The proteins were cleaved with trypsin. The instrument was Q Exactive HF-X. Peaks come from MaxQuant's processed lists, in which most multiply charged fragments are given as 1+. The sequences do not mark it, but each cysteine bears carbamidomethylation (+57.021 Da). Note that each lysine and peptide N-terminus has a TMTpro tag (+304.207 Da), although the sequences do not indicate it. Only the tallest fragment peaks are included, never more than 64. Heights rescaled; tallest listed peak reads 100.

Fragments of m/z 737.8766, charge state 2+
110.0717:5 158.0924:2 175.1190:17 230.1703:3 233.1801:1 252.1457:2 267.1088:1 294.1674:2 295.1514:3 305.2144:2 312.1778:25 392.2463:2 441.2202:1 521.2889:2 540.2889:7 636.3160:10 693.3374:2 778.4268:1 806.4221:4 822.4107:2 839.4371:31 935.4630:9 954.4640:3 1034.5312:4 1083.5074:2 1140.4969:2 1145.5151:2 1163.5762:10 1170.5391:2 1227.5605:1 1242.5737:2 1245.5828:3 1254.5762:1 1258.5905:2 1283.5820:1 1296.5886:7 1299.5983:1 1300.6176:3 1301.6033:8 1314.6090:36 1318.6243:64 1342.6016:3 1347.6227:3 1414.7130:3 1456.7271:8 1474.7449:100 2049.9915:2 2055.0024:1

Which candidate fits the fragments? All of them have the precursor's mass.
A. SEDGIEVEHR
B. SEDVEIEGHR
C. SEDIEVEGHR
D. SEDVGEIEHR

SEDGIEVEHR, candidate A. The b and y ions that match come to 15 for A, 10 for B, 10 for C and 12 for D.

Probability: 99%
Ion assignments: imm H at 110.0717; y1-NH3 at 158.0924; y1 at 175.1190; y2-H2O at 294.1674; y2-NH3 at 295.1514; cleaved tag at 305.2144; y2 at 312.1778; b1 at 392.2463; y3 at 441.2202; b2 at 521.2889; y4 at 540.2889; b3 at 636.3160; b4 at 693.3374; a5 at 778.4268; b5 at 806.4221; y7-NH3 at 822.4107; y7 at 839.4371; b6 at 935.4630; y8 at 954.4640; b7 at 1034.5312; y9 at 1083.5074; b8 at 1163.5762; p at 1474.7449